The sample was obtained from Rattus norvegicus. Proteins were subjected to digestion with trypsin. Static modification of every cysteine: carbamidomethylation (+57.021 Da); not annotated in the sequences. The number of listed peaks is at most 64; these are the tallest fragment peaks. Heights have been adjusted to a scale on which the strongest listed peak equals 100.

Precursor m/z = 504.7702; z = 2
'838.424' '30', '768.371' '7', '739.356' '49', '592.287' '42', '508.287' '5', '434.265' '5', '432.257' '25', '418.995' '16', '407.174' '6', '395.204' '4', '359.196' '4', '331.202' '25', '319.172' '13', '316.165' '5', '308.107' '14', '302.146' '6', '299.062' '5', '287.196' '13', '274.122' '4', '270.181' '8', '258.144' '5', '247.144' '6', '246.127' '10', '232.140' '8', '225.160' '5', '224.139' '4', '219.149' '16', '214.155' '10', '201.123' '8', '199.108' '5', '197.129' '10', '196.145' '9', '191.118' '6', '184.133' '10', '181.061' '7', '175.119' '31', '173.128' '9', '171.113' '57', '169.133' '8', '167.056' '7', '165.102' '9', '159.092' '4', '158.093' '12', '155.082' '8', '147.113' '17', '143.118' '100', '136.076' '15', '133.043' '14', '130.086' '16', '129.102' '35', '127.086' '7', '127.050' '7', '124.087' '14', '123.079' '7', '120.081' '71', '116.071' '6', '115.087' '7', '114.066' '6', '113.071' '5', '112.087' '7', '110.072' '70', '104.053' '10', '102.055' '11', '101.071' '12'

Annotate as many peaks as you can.
| m/z | ion |
|---|---|
| 175.119 | y1 |
| 232.140 | y2 |
| 319.172 | y3 |
| 432.257 | y4 |
| 592.287 | y5 |
| 739.356 | y6 |
| 838.424 | y7 |
| 171.113 | b2 |
| 270.181 | b3 |
| 158.093 | y1-NH3 |
| 302.146 | y3-NH3 |
| 143.118 | a2 |
| 173.128 | IS-CO internal |
| 201.123 | IS internal |
| 219.149 | VF-CO internal |
| 246.127 | CI-CO internal |
| 247.144 | VF internal |
| 258.144 | ISG internal |
| 274.122 | CI internal |
| 308.107 | FC internal |
| 407.174 | VFC internal |
| 112.087 | immonium R-NH3 |
| 120.081 | immonium F |
| 133.043 | immonium C(cam) |

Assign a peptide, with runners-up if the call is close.
AVVFCISGR
Confidence in the match: 99%